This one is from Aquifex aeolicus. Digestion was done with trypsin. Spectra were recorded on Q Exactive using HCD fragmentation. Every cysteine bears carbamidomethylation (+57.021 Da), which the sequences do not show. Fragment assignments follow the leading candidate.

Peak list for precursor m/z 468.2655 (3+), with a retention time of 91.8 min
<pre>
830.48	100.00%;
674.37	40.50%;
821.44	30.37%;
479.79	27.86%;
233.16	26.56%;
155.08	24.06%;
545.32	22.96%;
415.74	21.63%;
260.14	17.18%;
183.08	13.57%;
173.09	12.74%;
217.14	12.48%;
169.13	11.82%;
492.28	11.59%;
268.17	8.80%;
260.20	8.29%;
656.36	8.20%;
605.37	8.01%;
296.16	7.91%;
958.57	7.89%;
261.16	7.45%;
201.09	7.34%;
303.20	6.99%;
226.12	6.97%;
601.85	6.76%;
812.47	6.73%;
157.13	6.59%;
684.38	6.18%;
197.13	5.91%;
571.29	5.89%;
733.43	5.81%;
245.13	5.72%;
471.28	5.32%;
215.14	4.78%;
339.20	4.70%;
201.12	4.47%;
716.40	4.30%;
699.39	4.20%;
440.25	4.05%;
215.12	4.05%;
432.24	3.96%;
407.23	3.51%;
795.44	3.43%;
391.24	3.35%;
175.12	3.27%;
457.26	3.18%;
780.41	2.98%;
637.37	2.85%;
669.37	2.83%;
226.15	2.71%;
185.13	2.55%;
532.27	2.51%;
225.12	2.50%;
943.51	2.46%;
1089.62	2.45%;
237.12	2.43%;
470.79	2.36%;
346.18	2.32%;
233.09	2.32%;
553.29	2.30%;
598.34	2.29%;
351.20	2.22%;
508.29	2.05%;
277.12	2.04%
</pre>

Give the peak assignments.
- y2 +LK, 260.20
- y3 +M, 391.24
- y4 +T, 492.28
- y5 +L, 605.37
- y6 +Q, 733.43
- y7 +P, 830.48
- y7(2+), 415.74
- y8 +K, 958.57
- y8(2+), 479.79
- y9 +M, 1089.62
- y9(2+), 545.32
- y10(2+) +I, 601.85
- y11(2+) +A, 637.37
- b2 +EA, 201.09
- y6-NH3, 716.40
- y7-H2O, 812.47
- y7-NH3(2+), 407.23
- y8-H2O(2+), 470.79
- y8-NH3(2+), 471.28
- b2-H2O, 183.08
- b3-H2O, 296.16
- b7-H2O, 780.41
- a2, 173.09
- internal AI-CO, 157.13
- internal AI, 185.13
- internal LT-H2O, 197.13
- internal LT, 215.14
- internal IM-CO, 217.14
- internal PQ, 226.12
- internal KP, 226.15
- internal TM, 233.09
- internal IM, 245.13
- internal MK, 260.14
- internal PQL, 339.20
- internal LTM, 346.18
- internal PQLT, 440.25
- internal PQLTM, 571.29
- internal PQLTML, 684.38

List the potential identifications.
EAIMKPQLTMLK
Certainty: 0.99
Other candidates: none

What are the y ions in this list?
y2, y3, y4, y5, y6, y7, y8, y9, y10 and y11.